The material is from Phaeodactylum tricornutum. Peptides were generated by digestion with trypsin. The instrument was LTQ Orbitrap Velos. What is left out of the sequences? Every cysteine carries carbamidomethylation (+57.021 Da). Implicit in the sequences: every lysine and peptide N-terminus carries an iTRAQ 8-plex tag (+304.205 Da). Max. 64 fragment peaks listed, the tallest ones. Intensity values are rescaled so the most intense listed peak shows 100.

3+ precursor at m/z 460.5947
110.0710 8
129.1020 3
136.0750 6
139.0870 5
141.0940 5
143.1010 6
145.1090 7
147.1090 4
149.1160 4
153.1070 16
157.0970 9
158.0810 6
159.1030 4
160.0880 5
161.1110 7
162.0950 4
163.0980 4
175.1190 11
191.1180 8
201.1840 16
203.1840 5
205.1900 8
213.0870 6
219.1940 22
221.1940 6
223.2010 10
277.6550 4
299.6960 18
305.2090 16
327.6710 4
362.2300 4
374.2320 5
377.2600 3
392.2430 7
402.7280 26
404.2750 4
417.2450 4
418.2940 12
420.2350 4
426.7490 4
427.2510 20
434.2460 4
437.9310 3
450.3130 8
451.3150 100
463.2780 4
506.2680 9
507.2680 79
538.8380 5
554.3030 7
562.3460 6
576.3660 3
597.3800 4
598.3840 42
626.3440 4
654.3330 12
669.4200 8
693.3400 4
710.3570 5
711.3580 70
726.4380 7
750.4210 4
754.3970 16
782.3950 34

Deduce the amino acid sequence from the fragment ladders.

Converting the precursor at m/z 460.5947 (3+) to neutral mass gives 1378.762 Da.

The y ions, taken from the C-terminus, build up from water plus a proton (19.018):
y1 451.3150: +432.2972 = K(+304.21)
y2 598.3840: +147.0690 = F
y3 669.4200: +71.0360 = A
y4 726.4380: +57.0180 = G
Going from the last y ion to the whole peptide (MH+): 653.33 = a gap consistent with W + Y, after taking off the terminal +304.21

b series, reading in from the N-terminus, initial value a proton (1.007):
b1 392.2430: +391.2357 = S with the terminal +304.21
b2 507.2680: +115.0250 = D
b3 654.3330: +147.0650 = F
b4 711.3580: +57.0250 = G
b5 782.3950: +71.0370 = A
(MH+ - H2O) less the final b ion: 579.36 = a gap consistent with F + K(+304.21)

This spectrum was matched to SDFGAFK, which has a computed mass of 1378.771 Da.

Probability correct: 0.99
Interpreted peaks: y2²⁺ at 299.6960; whole tag at 305.2090; b1 at 392.2430; y1 at 451.3150; b2 at 507.2680; y2 at 598.3840; a3 at 626.3440; b3 at 654.3330; y3 at 669.4200; b4-H2O at 693.3400; b4 at 711.3580; y4 at 726.4380; a5 at 754.3970; b5 at 782.3950